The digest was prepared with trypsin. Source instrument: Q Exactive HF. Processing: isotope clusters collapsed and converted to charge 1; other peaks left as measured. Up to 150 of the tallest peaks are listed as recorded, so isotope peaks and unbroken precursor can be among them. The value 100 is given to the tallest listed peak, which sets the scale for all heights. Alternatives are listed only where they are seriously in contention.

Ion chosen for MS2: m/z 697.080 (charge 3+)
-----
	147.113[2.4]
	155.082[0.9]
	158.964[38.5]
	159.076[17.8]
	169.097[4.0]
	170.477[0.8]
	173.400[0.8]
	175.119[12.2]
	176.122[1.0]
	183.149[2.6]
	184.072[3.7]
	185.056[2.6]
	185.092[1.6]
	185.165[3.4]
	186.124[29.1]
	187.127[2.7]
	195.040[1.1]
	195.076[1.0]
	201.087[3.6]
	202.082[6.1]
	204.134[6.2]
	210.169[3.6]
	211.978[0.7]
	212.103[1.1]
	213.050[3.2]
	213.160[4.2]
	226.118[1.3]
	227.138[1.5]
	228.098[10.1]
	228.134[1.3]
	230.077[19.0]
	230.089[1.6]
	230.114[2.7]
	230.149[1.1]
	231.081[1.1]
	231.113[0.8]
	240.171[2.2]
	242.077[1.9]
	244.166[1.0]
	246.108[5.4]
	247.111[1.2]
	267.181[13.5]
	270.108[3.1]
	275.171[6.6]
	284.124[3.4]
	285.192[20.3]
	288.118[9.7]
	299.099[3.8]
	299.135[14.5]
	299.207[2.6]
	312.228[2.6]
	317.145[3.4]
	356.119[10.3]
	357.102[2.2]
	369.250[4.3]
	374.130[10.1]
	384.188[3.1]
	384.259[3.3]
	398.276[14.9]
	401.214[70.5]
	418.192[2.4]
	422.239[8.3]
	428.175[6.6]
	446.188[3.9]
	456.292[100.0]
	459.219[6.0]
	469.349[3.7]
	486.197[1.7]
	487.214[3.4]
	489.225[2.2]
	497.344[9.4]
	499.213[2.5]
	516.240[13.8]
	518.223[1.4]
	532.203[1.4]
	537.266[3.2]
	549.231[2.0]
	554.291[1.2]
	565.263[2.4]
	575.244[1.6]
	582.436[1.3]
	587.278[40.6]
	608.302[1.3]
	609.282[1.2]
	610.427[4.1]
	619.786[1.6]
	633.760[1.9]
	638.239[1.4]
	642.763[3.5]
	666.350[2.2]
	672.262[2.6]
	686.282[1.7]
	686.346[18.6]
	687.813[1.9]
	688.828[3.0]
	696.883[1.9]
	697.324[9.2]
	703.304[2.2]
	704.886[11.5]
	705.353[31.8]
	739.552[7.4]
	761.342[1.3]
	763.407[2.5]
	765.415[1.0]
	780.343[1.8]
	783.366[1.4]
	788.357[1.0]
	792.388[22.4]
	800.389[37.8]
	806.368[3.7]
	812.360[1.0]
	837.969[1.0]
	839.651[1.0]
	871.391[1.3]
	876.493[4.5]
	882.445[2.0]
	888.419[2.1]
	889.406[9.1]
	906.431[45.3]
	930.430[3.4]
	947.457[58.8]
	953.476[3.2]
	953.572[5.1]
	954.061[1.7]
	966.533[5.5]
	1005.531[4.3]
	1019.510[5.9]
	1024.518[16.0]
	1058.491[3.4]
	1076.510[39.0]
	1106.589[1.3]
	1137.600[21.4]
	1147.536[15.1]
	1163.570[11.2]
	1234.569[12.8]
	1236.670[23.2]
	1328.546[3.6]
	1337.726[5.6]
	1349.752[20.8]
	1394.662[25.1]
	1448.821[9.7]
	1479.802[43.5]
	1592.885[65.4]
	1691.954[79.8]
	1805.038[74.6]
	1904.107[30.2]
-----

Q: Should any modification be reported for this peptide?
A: No, none to report.

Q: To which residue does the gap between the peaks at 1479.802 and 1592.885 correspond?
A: Measured gap 113.083 versus residue mass 113.084: a match to leucine or isoleucine (L/I).

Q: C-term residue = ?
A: R, that is, arginine.

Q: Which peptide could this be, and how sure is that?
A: GKVIVIAATNRPNAIDPALR
Certainty: 0.99
Close rivals: none close

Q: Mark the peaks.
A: 175.119 is y(1)+ | 456.292 is y(4)+ | 966.533 is y(9)+ | 1236.670 is y(11)+ | 1337.726 is y(12)+ | 704.886 is y(13)++ | 1479.802 is y(14)+ | 1592.885 is y(15)+ | 1691.954 is y(16)+ | 1805.038 is y(17)+ | 1904.107 is y(18)+ | 186.124 is b(2)+ | 285.192 is b(3)+ | 398.276 is b(4)+ | 497.344 is b(5)+ | 610.427 is b(6)+ | 554.291 is y(5)-NH3+ | 837.969 is y(16)-NH3++ | 169.097 is b(2)-NH3+ | 267.181 is b(3)-H2O+ | 240.171 is b(5)-H2O++ | 469.349 is a(5)+ | 582.436 is a(6)+ | 284.124 is DPA internal | 312.228 is VIV internal | 608.302 is PNAIDP internal | 176.122 is y(1)+ 13C | 187.127 is b(2)+ 13C

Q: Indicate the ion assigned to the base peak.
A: m/z 456.292 represents y(4)+, namely the last 4 residues (PALR), charge 1+.

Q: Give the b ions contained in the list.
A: b2, b3, b4, b5 and b6.